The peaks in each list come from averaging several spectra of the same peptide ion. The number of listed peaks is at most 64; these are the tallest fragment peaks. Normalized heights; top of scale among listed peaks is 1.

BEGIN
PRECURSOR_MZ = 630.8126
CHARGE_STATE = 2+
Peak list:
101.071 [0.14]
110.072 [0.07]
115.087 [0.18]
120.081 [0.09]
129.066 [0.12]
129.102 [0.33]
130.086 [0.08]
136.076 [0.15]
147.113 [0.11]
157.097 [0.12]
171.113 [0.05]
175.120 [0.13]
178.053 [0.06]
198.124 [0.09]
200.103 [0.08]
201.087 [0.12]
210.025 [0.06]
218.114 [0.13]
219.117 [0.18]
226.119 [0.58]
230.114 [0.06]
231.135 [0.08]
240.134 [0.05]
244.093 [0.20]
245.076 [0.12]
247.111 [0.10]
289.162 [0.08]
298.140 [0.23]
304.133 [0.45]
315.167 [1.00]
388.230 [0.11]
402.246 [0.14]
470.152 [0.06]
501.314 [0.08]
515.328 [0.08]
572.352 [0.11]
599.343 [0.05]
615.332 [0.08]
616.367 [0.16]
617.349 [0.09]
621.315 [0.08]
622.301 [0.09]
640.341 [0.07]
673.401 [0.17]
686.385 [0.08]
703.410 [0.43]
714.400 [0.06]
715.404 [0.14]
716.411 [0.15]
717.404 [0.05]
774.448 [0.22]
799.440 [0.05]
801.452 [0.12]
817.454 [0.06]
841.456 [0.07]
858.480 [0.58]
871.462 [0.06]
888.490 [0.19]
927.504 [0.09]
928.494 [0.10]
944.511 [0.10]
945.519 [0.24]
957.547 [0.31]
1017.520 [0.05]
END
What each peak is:
101.071 a2
129.066 b2
244.093 b3
402.246 y3
470.152 b5-NH3
515.328 y4
622.301 prec-NH3²⁺
686.385 y6-NH3
703.410 y6
774.448 y7
871.462 y8-NH3
888.490 y8
Best candidate: GADENASTIRLN (near certain, 99%)
PTMs: none | Formula: C50H85N17O21 | Protein: Uncharacterized protein YfiL (yfiL, P11289) | Protein positions: 110-121

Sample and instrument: Material from Escherichia coli was analysed. Peptide fragmentation: HCD.